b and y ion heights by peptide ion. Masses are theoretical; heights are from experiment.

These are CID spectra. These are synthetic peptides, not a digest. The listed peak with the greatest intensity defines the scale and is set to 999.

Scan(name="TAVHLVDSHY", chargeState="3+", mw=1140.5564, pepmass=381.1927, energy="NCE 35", data=[(173.092, 80, "b2"), (182.081, 20, "y1"), (261.655, 10, "b5 2+"), (311.190, 20, "b6 2+"), (367.179, 20, "y6 2+"), (368.703, 20, "b7 2+"), (406.172, 40, "y3"), (409.219, 30, "b4"), (435.709, 60, "y7 2+"), (480.749, 30, "b9 2+"), (485.243, 999, "y8 2+"), (521.199, 440, "y4"), (522.303, 30, "b5"), (620.267, 30, "y5"), (733.352, 40, "y6")])

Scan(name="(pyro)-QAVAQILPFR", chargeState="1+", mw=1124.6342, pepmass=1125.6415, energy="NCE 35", data=[(353.182, 300, "b4"), (419.240, 240, "y3"), (481.241, 719, "b5"), (532.324, 140, "y4"), (594.325, 999, "b6"), (645.408, 110, "y5"), (707.409, 50, "b7"), (773.467, 80, "y6"), (844.504, 130, "y7"), (943.572, 130, "y8")])

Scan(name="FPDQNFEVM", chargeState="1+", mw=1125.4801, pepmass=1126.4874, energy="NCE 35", data=[(360.155, 20, "b3"), (378.169, 20, "y3"), (488.214, 110, "b4"), (602.257, 220, "b5"), (749.325, 210, "b6"), (767.339, 60, "y6"), (878.368, 430, "b7"), (882.366, 20, "y7"), (977.436, 999, "b8"), (979.419, 80, "y8")])

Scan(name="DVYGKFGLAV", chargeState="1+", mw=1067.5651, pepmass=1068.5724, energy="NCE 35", data=[(435.187, 30, "b4"), (563.282, 50, "b5"), (634.392, 60, "y6"), (691.414, 100, "y7"), (710.351, 230, "b6"), (767.372, 220, "b7"), (854.477, 160, "y8"), (880.456, 919, "b8"), (951.493, 999, "b9"), (953.545, 150, "y9")])

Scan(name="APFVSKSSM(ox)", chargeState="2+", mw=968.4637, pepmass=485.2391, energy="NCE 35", data=[(166.053, 20, "y1"), (169.097, 80, "b2"), (253.085, 10, "y2"), (316.166, 170, "b3"), (340.117, 20, "y3"), (401.194, 220, "y7 2+"), (415.234, 170, "b4"), (449.721, 999, "y8 2+"), (468.212, 80, "y4"), (502.266, 30, "b5"), (555.244, 789, "y5"), (630.361, 20, "b6"), (654.313, 440, "y6"), (717.393, 10, "b7"), (801.381, 500, "y7"), (804.425, 30, "b8")])

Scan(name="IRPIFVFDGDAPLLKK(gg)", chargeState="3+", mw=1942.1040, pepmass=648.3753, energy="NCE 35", data=[(240.668, 20, "b4 2+"), (261.156, 110, "y1"), (270.192, 50, "b2"), (314.202, 10, "b5 2+"), (356.739, 430, "y5 2+"), (363.737, 90, "b6 2+"), (367.245, 30, "b3"), (389.251, 210, "y2"), (392.258, 120, "y6 2+"), (437.271, 110, "b7 2+"), (449.771, 90, "y7 2+"), (478.282, 160, "y8 2+"), (480.329, 50, "b4"), (494.784, 250, "b8 2+"), (502.335, 180, "y3"), (523.295, 180, "b9 2+"), (535.796, 240, "y9 2+"), (580.809, 380, "b10 2+"), (609.330, 340, "y10 2+"), (615.419, 160, "y4"), (616.327, 999, "b11 2+"), (627.398, 370, "b5"), (658.864, 30, "y11 2+"), (664.854, 60, "b12 2+"), (712.472, 979, "y5"), (721.396, 90, "b13 2+"), (726.466, 490, "b6"), (732.398, 30, "y12 2+"), (777.938, 140, "b14 2+"), (783.509, 190, "y6"), (788.940, 60, "y13 2+"), (837.467, 80, "y14 2+"), (841.985, 529, "b15 2+"), (873.535, 210, "b7"), (898.536, 699, "y7"), (955.557, 110, "y8"), (988.561, 120, "b8"), (1045.583, 50, "b9"), (1070.584, 120, "y9"), (1160.610, 90, "b10"), (1217.652, 30, "y10"), (1231.647, 110, "b11")])

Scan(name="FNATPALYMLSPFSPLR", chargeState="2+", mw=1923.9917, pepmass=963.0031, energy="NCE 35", data=[(333.156, 40, "b3"), (385.256, 60, "y3"), (434.203, 90, "b4"), (472.288, 50, "y4"), (602.293, 30, "b6"), (619.356, 10, "y5"), (662.360, 10, "y11 2+"), (697.879, 120, "y12 2+"), (715.377, 70, "b7"), (716.409, 769, "y6"), (746.405, 240, "y13 2+"), (796.929, 120, "y14 2+"), (803.441, 839, "y7"), (878.441, 90, "b8"), (889.469, 10, "y16 2+"), (916.525, 290, "y8"), (1009.481, 60, "b9"), (1047.566, 400, "y9"), (1122.565, 270, "b10"), (1209.597, 250, "b11"), (1210.629, 629, "y10"), (1323.713, 170, "y11"), (1394.750, 40, "y12"), (1453.718, 30, "b13"), (1491.803, 999, "y13"), (1540.750, 50, "b14"), (1592.850, 70, "y14"), (1663.888, 20, "y15"), (1750.887, 20, "b16")])

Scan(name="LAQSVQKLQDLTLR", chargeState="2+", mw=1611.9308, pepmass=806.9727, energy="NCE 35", data=[(288.203, 40, "y2"), (313.187, 50, "b3"), (389.251, 120, "y3"), (400.219, 50, "b4"), (493.803, 40, "y8 2+"), (499.287, 70, "b5"), (502.335, 919, "y4"), (556.309, 20, "b10 2+"), (557.833, 30, "y9 2+"), (607.367, 50, "y10 2+"), (612.851, 10, "b11 2+"), (617.362, 260, "y5"), (627.346, 70, "b6"), (650.883, 240, "y11 2+"), (714.912, 260, "y12 2+"), (719.917, 10, "b13 2+"), (745.420, 589, "y6"), (750.431, 190, "y13 2+"), (755.441, 110, "b7"), (858.504, 969, "y7"), (868.525, 250, "b8"), (986.599, 709, "y8"), (996.584, 130, "b9"), (1111.611, 639, "b10"), (1114.658, 999, "y9"), (1213.726, 220, "y10"), (1224.695, 70, "b11"), (1300.758, 270, "y11"), (1325.742, 30, "b12"), (1428.817, 20, "y12"), (1438.826, 50, "b13")])

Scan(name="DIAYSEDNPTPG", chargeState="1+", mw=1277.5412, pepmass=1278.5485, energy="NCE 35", data=[(371.193, 10, "y4"), (485.235, 40, "y5"), (550.251, 10, "b5"), (600.262, 30, "y6"), (679.293, 40, "b6"), (729.305, 30, "y7"), (794.320, 60, "b7"), (816.337, 130, "y8"), (908.363, 579, "b8"), (979.400, 110, "y9"), (1005.416, 60, "b9"), (1050.438, 100, "y10"), (1106.464, 999, "b10"), (1203.516, 40, "b11")])